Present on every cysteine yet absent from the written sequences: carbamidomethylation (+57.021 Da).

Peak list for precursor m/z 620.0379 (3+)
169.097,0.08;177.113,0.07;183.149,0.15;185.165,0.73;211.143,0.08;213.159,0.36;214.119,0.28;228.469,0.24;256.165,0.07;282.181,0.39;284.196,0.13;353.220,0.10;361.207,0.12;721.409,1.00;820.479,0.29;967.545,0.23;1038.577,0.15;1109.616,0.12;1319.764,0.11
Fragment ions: 721.409: y7, 361.207: y7²⁺, 820.479: y8, 967.545: y9, 1038.577: y10, 1109.616: y11, 1319.764: y13, 213.159: b2, 284.196: b3, 185.165: a2, 169.097: internal PA, 183.149: internal LP-CO, 211.143: internal LP, 214.119: internal AAA, 256.165: internal AAL, 282.181: internal ALP, 353.220: internal AALP
Leading candidate: LVAAALPLAAFVPAVAHAR
Est. probability: 0.90
Not ruled out: nothing close
Modified residues: none; Elemental formula: C88H144N24O20; Precursor mass error: -3.8 ppm; Cleavages seen: 8 of 18; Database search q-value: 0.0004; Neutral mass: 1857.092 Da

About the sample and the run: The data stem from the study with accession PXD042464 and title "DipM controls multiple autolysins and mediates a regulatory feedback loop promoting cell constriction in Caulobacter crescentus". Material from Caulobacter vibrioides was analysed. Digestion enzyme: trypsin. Setup: Q Exactive Plus, HCD.